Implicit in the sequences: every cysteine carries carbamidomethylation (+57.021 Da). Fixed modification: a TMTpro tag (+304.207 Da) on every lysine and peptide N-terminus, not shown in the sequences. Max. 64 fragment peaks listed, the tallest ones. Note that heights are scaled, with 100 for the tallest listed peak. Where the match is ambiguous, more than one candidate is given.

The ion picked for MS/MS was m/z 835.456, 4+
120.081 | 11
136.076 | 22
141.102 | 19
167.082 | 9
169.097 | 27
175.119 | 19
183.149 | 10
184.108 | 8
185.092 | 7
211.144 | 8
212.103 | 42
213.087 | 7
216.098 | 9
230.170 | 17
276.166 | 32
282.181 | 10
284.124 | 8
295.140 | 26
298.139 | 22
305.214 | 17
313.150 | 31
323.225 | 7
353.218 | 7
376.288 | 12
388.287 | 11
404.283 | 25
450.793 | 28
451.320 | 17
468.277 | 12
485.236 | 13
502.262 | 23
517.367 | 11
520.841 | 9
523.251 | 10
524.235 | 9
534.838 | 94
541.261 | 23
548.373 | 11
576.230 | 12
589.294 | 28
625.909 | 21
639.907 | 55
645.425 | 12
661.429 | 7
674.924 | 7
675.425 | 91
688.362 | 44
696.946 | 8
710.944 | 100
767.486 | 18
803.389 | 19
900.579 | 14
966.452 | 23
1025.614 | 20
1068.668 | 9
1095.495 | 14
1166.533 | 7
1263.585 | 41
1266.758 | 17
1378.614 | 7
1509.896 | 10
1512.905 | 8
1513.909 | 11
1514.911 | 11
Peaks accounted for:
- y_1 +R, 175.119
- y_2 +T, 276.166
- y_4 +PE, 502.262
- y_5 +S, 589.294
- y_6 +V, 688.362
- y_7 +D, 803.389
- y_8 +Y, 966.452
- y_9 +E, 1095.495
- y_10 +A, 1166.533
- y_11 +P, 1263.585
- b_1 +Y, 468.277
- b_2 +K, 900.579
- b_2++, 450.793
- b_4 +PA, 1068.668
- b_4++, 534.838
- b_6++ +PL, 639.907
- b_7++ +A, 675.425
- y_4-NH3, 485.236
- PA-CO internal, 141.102
- PS-H2O internal, 167.082
- PA internal, 169.097
- PL-CO internal, 183.149
- NP-CO internal, 184.108
- PS internal, 185.092
- PL internal, 211.144
- NP internal, 212.103
- APL internal, 282.181
- PAE internal, 298.139
- APLA internal, 353.218
- PAEYD internal, 576.230
- imm. Y, 136.076
- intact tag, 305.214
Top candidate: YKPAPLATLPSTLNPAEYDVSPETR
Confidence: confident
PTMs: only the fixed ones | Calculated mass: 3337.8055 Da | Bonds covered: 15 of 24 | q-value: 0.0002 | From protein: NADH dehydrogenase [ubiquinone] 1 beta subcomplex subunit 4 (LOC120094308, A0A8I6APG8) | Residues: 6-30 | Residues whose order the peaks leave open: P3-A4, P5-L6, T8-N14, P22-E23

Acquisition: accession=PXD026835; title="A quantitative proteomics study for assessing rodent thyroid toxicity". The sample under study is from Rattus norvegicus. Recorded for this sample: strain: Wistar (RjHan:WI), male; material: liver; fraction: 2. The proteins underwent trypsin digestion. MS instrument: Q Exactive HF | fragmentation: HCD.